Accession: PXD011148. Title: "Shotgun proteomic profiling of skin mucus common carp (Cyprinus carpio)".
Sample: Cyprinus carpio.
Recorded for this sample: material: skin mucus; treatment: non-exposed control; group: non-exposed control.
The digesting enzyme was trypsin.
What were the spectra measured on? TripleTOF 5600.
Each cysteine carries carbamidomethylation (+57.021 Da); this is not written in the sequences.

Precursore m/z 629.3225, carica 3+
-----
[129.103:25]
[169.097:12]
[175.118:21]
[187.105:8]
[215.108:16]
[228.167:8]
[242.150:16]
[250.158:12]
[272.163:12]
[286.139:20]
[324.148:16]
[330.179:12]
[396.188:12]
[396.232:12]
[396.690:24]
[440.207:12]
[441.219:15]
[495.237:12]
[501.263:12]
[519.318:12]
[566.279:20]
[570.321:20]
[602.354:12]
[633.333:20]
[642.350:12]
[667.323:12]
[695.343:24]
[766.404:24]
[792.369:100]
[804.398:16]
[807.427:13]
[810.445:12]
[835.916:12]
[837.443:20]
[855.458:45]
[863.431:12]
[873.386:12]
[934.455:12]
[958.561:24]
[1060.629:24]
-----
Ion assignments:
y5 495.237
y6 +A 566.279
y8 +PE 792.369
y8(2+) 396.690
y10 +AA 934.455
b3 +DAV 286.139
b9 855.458
y1-H2O 129.103
b8-H2O 766.404
b9-H2O 837.443
Top hit: DAVKPSVSAPAAPEASSSSK
Chance of being right: 0.90
Mods: none | Formula: C79H132N22O31 | Theoretical neutral mass: 1884.9429 Da | Bonds covered: 6 of 19 | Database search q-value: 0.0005